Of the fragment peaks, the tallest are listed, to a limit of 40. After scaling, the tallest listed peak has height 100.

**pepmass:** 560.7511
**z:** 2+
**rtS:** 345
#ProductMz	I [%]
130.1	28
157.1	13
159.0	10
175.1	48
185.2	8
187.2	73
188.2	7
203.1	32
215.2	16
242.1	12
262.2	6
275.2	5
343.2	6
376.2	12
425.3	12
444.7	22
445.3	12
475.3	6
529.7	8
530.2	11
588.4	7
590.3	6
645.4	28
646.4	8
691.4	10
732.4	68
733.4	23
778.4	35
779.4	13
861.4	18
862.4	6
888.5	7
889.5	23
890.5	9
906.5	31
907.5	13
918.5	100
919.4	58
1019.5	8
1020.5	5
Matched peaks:
y2+ 262.2
y3+ 425.3
y4+ 588.4
y5+ 645.4
y6+ 732.4
y7+ 861.4
y8+ 918.5
y9+ 1019.5
b2+ 203.1
y1-H2O+ 157.1
b2-H2O+ 185.2
b3-H2O+ 242.1
y1+ or a2+ 175.1
y5+ M+1 646.4
y6+ M+1 733.4
y7+ M+1 862.4
y8+ M+1 919.4
y9+ M+1 1020.5
Putative peptide: TTGESGYYSR
Estimated confidence: 99%
Alternative assignments: none
Elemental formula: C47H69N13O19; Precursor mass error: +3.9 ppm; Bond coverage: 8 of 9; Source protein: Ribosomal protein L16 (Nmar_0449, A9A5E6); Residues: 72-81; Taxon: Nitrosopumilus maritimus; Measured neutral mass: 1119.488 Da; Order taken from the database: S9-R10

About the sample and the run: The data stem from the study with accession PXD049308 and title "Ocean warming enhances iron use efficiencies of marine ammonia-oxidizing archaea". The sample was prepared from Nitrosopumilus maritimus SCM1. Experimental condition: strain: SCM1; material: whole cells; medium: trace metal clean medium with 1 mM ammonia. The sample was digested using trypsin. Which instrument? Orbitrap Fusion. Fragments were measured at unit resolution, so match them within 0.5 m/z.